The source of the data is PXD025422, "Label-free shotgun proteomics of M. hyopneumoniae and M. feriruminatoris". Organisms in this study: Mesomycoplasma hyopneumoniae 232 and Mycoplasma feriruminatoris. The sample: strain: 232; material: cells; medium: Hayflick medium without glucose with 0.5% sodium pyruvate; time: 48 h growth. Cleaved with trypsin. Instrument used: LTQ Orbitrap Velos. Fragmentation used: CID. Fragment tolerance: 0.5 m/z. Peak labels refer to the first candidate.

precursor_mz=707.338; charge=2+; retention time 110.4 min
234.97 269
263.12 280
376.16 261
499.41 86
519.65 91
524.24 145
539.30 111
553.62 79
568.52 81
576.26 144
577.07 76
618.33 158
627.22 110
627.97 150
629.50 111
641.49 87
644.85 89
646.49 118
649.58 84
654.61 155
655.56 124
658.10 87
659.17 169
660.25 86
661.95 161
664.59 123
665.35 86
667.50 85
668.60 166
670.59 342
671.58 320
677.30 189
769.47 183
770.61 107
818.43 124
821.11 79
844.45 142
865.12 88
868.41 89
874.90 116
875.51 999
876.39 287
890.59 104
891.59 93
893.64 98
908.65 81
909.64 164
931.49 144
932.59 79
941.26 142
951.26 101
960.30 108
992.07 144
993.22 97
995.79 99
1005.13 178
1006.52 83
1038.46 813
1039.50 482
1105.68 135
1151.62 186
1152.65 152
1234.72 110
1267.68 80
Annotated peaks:
ion	m/z
y7+	875.51
y8+	1038.46
y8+ M+1	1039.50
y7+ M+1	876.39
b2+	263.12
b3+	376.16
y9+	1151.62
y9+ M+1	1152.65
y4+	524.24
y9++	576.26
y6+	818.43
b4+	539.30
b10+	1267.68
Proposed sequence: DFIYGFFDYVK [99%]
Formula: C72H92N12O18; Calculated monoisotopic mass: 1412.6653 Da; Explained intensity: 39%; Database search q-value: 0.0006; From protein: Uncharacterized protein (mhp496, Q600F9); Taxon: Mesomycoplasma hyopneumoniae; Neutral mass: 1412.661 Da; Residues the ladder does not order: D1-F2, D8-V10